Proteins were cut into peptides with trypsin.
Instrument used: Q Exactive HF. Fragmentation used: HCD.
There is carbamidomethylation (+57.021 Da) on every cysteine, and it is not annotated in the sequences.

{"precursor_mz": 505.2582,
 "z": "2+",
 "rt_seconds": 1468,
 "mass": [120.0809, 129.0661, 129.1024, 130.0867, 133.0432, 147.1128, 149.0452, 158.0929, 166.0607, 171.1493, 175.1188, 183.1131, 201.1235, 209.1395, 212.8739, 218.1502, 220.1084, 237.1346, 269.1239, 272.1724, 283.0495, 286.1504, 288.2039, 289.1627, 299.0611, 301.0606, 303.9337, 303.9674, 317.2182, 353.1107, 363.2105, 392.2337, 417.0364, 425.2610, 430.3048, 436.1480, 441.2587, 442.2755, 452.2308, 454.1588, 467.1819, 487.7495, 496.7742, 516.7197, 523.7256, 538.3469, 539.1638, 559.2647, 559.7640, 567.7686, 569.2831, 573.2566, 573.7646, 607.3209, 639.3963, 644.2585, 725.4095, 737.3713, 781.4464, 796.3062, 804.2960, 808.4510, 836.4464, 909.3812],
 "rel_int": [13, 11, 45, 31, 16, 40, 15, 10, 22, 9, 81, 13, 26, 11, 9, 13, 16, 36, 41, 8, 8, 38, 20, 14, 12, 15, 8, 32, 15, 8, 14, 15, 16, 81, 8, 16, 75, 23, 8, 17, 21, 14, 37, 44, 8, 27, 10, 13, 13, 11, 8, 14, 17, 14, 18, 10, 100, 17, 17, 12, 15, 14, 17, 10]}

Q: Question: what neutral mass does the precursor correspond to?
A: With 1.00728 as the proton mass, (m/z − 1.00728) × 2 = 1008.502 Da.

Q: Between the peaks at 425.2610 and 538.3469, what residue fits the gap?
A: The residue matching the gap of 113.0859 is leucine or isoleucine (L/I), residue mass 113.0841.

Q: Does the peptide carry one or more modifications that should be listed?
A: Yes, the peptide carries cyclisation to pyroglutamate on the N-terminus.

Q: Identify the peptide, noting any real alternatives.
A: [-17.0265]-QDGSTIHIR [very strong, 99%]

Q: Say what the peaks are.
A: y(1)-NH3 (158.0929); y(1) (175.1188); y(2) (288.2039); b(4)-H2O (353.1107); y(7)++ (392.2337); y(3) (425.2610); b(5)-H2O (454.1588); y(4) (538.3469); y(5) (639.3963)

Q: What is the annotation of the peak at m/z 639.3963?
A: That peak, m/z 639.3963, is y(5): the last 5 residues (TIHIR), charge 1+.

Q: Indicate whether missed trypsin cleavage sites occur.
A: Missed cleavages: none.